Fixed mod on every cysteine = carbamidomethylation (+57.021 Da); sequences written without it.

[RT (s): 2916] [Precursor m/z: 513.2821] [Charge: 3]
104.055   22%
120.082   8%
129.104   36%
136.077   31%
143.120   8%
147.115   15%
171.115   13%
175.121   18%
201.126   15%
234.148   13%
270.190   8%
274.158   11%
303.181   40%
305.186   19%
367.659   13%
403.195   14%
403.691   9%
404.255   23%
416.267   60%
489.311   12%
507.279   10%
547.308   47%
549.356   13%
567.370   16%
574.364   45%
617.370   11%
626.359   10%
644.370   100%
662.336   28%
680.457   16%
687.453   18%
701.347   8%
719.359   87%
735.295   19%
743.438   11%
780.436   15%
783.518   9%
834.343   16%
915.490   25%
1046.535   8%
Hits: {"QNWHEGVLGIVASK": 0.90}
PTMs: none | Chemical formula: C69H108N20O20 | Precursor mass error: +12.7 ppm | Bond coverage: 6 of 13 | Protein match: Single-stranded-DNA-specific exonuclease RecJ (recJ, A0AAW9JRD0) | Protein's organism: Carnobacterium maltaromaticum | Neutral mass: 1536.824 Da | Residues the ladder does not order: Q1-V7, G9-I10
Peak labels:
147.115: y1+ +K
234.148: y2+ +S
305.186: y3+ +A
404.255: y4+ +V
574.364: y6+ +GI
687.453: y7+ +L
129.104: y1-H2O+
735.295: b6-NH3+
367.659: b6-H2O++
507.279: prec-H2O+++

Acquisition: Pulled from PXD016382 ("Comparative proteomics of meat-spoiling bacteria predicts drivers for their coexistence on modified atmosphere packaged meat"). Conditions of this sample: material: bacterial cells; medium: meat simulation medium; time: exponential growth phase. The digesting enzyme was trypsin. Acquired on Q Exactive HF-X with HCD.